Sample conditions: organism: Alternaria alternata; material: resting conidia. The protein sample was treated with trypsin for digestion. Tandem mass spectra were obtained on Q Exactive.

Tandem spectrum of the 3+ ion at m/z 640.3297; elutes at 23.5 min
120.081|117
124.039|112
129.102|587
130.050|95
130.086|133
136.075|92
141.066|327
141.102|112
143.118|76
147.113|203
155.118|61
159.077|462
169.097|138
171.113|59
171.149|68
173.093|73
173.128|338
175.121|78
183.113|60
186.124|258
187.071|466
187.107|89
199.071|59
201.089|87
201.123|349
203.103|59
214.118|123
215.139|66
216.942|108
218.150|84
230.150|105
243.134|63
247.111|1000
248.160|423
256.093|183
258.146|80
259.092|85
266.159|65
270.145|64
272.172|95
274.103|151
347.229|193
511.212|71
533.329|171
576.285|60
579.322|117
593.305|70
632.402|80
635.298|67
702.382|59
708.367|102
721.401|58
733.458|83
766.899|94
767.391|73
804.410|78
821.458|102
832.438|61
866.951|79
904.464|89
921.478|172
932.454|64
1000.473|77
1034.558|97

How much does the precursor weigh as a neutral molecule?
1917.967 Da, obtained as 3 × (m/z − 1.00728).

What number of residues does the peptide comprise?
It has 18 residues.

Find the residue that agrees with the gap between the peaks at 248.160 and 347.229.
The gap equals 99.069 and corresponds to valine (V), which has a residue mass of 99.068.

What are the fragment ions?
m/z 147.113: y1 +K
m/z 248.160: y2 +T
m/z 347.229: y3 +V
m/z 533.329: y5 +SV
m/z 632.402: y6 +V
m/z 702.382: y13++
m/z 766.899: y14++ +E
m/z 866.951: y16++ +SL
m/z 187.071: b2 +GE
m/z 274.103: b3 +S
m/z 1000.473: b9
m/z 129.102: y1-H2O
m/z 130.086: y1-NH3
m/z 230.150: y2-H2O
m/z 215.139: y4-NH3++
m/z 256.093: b3-H2O
m/z 159.077: a2

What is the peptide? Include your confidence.
GESLEQREAGETVSVVTK [confident, 99%]

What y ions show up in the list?
y1, y2, y3, y5, y6, y13, y14 and y16.

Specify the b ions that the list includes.
b2, b3 and b9.

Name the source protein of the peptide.
Triosephosphate isomerase (AA0117_g3524, A0A177D4S7, Alternaria alternata), residues 127 to 144.